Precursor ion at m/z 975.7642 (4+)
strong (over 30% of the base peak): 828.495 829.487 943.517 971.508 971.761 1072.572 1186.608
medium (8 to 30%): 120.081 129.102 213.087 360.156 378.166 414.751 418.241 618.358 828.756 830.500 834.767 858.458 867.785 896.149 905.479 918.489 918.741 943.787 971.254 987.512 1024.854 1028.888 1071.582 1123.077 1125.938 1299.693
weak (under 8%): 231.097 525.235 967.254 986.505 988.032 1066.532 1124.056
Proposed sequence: ETFFYKDGIVEFVRQLGTNKEVINEDPISISGVR
Confidence: fairly confident
Other candidates: none
Modifications: none
Calculated mass: 3899.0105 Da
Error: +4.4 ppm
Explained intensity: 79%
Backbone bonds with an ion: 14 of 33
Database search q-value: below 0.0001
Protein match: DNA gyrase subunit B (gyrB, B2URM5)
Organism: Akkermansia muciniphila
Observed mass: 3899.028 Da
Residues the ladder does not order: E1-T2, D7-N19, K20-E21, P27-I28, S29-I30, S31-R34
Matched peaks: 120.081 = Imm-F, 213.087 = b2-H2O, 231.097 = b2, 360.156 = b3-H2O, 378.166 = b3, 414.751 = y8²⁺, 418.241 = y4, 525.235 = b4, 618.358 = y6, 828.495 = y8, 834.767 = b21³⁺, 867.785 = b22³⁺, 905.479 = b23³⁺, 943.517 = y9, 971.254 = parent-H2O⁴⁺, 971.508 = parent-NH3⁴⁺, 971.761 = parent-NH3⁴⁺+i, 986.505 = b25³⁺, 1024.854 = b26³⁺, 1028.888 = y28³⁺, 1071.582 = y29³⁺, 1072.572 = y10, 1123.077 = b19²⁺, 1125.938 = y30³⁺, 1186.608 = y11, 1299.693 = y12

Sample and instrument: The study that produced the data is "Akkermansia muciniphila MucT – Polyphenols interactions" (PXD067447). organism=Akkermansia muciniphila ATCC BAA-835. Experimental condition: strain: MucT (ATCC BAA-835); material: cells; medium: basal medium; treatment: vehicle control; time: 12 h. Enzymatic digestion was performed using trypsin. Spectra were acquired by HCD fragmentation; the instrument was Orbitrap Exploris 480.